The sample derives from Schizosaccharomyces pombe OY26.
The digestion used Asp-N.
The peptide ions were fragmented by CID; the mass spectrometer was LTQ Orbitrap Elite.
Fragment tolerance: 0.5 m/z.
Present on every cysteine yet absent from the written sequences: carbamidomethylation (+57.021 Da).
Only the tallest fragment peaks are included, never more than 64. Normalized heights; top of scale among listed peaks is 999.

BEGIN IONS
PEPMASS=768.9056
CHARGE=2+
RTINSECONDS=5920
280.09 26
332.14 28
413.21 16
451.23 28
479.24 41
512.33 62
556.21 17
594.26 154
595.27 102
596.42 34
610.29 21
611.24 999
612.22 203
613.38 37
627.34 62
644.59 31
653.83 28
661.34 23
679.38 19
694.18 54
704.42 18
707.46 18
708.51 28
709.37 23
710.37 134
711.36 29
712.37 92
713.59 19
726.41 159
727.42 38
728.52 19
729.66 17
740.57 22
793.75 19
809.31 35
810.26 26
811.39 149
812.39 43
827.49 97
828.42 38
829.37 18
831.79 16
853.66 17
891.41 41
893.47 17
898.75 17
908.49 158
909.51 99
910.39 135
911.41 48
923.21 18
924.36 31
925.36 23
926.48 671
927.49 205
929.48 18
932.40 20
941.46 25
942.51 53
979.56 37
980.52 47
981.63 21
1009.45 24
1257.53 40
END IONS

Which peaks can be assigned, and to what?
280.09 is y2, 611.24 is y5, 710.37 is y6, 811.39 is y7, 910.39 is y8, 1009.45 is y9, 627.34 is b6, 726.41 is b7, 827.49 is b8, 926.48 is b9, 1257.53 is b12, 594.26 is y5-NH3, 610.29 is b6-NH3, 708.51 is b7-H2O, 908.49 is b9-H2O, 612.22 is y5 isotope, 727.42 is b7 isotope, 812.39 is y7 isotope, 828.42 is b8 isotope, 911.41 is y8 isotope, 927.49 is b9 isotope

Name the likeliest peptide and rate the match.
DVKNAVVTVPAYFN (0.99)

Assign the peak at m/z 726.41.
Assignment for m/z 726.41: b7, i.e. the first 7 residues (DVKNAVV), charge 1+.